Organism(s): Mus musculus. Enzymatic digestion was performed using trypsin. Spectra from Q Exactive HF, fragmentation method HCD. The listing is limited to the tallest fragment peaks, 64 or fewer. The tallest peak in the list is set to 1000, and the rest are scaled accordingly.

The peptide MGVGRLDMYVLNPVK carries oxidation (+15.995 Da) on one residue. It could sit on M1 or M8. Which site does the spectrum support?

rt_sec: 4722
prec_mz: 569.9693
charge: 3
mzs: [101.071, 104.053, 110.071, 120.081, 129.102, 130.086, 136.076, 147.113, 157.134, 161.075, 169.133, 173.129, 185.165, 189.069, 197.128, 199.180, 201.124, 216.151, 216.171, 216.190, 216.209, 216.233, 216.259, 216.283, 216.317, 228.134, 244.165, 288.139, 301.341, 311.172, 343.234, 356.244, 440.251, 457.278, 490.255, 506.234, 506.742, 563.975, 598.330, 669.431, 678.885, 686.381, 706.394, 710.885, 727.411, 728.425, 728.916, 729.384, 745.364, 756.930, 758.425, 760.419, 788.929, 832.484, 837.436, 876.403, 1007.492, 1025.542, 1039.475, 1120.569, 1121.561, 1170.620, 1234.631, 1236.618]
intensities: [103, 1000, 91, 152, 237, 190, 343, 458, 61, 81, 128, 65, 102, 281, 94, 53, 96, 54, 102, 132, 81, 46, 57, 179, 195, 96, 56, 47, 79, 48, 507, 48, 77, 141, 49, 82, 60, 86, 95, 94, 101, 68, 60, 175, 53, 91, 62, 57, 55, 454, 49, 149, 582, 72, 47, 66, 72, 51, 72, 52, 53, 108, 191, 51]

When tested against b2 at 189.069, y12++ at 710.885 and y14++ at 788.929, the placement at M8 holds and the placement at M1 does not. It is on M8, making the peptide MGVGRLDM[Oxidation]YVLNPVK.

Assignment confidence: 0.99
Marked peaks: imm. M = 104.053, y1-H2O = 129.102, y1-NH3 = 130.086, imm. Y = 136.076, y1 = 147.113, a2 = 161.075, internal PV-CO = 169.133, b2 = 189.069, internal PV = 197.128, internal LN = 228.134, b3 = 288.139, internal NPV = 311.172, y3 = 343.234, y4-NH3 = 440.251, y4 = 457.278, y6 = 669.431, y12-CH4SO++ = 678.885, y12++ = 710.885, y13-CH4SO++ = 728.425, y14-CH4SO++ = 756.930, y13++ = 760.419, y14++ = 788.929, y7 = 832.484, b8 = 876.403, b9 = 1039.475